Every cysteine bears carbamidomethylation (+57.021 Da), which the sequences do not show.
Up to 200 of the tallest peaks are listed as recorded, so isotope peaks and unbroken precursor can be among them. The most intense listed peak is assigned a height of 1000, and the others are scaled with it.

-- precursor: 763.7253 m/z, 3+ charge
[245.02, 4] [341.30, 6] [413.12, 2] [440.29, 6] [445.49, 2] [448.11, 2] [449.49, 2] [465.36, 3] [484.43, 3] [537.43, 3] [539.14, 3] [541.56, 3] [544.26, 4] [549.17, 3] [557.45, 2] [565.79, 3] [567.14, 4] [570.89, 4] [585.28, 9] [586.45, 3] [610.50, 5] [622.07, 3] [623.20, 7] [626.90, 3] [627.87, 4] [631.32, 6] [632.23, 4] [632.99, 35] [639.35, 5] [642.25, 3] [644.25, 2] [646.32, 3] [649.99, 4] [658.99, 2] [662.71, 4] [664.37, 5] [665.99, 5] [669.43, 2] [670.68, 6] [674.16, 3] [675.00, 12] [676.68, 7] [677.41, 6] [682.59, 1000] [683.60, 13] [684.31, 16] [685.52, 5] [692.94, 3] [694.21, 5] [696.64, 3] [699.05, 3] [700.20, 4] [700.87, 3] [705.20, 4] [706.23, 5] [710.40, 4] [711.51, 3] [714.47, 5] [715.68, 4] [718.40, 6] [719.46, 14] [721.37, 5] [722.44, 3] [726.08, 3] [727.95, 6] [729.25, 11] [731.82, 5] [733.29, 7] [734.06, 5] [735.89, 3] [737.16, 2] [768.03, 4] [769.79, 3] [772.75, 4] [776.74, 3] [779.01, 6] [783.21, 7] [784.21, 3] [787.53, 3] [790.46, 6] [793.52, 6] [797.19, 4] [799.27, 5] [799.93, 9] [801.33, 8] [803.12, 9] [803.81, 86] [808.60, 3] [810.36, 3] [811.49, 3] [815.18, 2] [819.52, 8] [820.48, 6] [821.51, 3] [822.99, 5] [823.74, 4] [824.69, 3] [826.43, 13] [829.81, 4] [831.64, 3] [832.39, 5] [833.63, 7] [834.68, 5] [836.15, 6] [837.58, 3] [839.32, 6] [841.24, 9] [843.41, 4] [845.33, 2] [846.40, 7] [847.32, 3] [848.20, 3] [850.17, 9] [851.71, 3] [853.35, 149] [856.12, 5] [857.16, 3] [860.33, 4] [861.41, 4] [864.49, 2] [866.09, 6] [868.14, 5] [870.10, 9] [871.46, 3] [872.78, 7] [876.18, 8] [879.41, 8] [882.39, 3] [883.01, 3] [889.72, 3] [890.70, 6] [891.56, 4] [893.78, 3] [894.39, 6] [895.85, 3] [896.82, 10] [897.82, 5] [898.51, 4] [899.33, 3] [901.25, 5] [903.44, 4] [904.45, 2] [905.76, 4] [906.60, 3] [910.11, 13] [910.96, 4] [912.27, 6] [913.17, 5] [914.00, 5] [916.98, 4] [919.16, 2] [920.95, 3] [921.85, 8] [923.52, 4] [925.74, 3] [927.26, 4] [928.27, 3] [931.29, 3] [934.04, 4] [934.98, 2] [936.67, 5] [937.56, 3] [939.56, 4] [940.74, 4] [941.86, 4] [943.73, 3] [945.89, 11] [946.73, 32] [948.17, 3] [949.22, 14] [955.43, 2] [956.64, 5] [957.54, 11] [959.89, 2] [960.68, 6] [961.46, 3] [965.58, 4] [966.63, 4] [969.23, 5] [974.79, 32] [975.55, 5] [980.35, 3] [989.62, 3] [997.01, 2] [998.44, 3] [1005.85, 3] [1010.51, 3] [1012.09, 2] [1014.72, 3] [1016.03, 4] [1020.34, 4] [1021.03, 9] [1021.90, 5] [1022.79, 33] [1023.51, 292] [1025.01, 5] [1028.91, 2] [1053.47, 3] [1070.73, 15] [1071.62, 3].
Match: DEPGWVAVSSMVVKKEVAQVM
Match probability: 0.90
Modified residues: none; Precursor mass error: -0.2 ppm; Backbone bonds with an ion: 4 of 20; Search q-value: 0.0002; Species: Schizosaccharomyces pombe; Measured neutral mass: 2288.154 Da
Peak identities: 682.59 is y19(3+), 803.81 is y15(2+), 853.35 is y16(2+), 974.79 is y18(2+), 1023.51 is y19(2+)

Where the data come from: Origin (species): Schizosaccharomyces pombe OY26. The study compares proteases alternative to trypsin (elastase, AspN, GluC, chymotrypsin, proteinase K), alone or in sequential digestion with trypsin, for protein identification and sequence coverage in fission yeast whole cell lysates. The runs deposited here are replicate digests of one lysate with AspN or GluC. Proteins were subjected to digestion with Asp-N. The instrument in this experiment was LTQ Orbitrap Elite; ions were fragmented by CID. Fragment masses are of low resolution, good to about 0.5 m/z.